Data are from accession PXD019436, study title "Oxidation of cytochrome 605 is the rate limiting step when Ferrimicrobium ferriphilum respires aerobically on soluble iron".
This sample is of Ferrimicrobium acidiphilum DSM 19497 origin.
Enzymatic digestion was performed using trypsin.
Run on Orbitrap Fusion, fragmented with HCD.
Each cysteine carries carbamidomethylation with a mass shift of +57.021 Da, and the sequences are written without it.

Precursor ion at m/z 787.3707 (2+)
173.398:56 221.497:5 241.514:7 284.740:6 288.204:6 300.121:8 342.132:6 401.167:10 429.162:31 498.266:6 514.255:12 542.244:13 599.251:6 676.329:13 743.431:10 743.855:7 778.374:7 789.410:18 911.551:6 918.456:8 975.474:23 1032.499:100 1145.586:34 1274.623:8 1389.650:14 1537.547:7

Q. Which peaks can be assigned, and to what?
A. {"288.204": "y2 +LR", "676.329": "y6", "789.410": "y7 +L", "918.456": "y8 +Q(+0.98)", "975.474": "y9 +G", "1032.499": "y10 +G", "1145.586": "y11 +L", "1274.623": "y12 +E", "1389.650": "y13 +D", "743.855": "y14^2 +P", "300.121": "b3 +SPD", "429.162": "b4 +E", "542.244": "b5 +L", "401.167": "a4", "514.255": "a5", "778.374": "precursor-18^2", "342.132": "int PDE"}

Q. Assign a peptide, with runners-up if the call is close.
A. SPDELGGQ(+0.98)LSGDELR (prob. 0.99)

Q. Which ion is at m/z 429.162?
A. The ion observed at m/z 429.162 is b4. It represents the first 4 residues (SPDE), charge 1+.

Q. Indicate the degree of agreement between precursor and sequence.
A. theoretical_mz=787.3706; error=+0.1 ppm.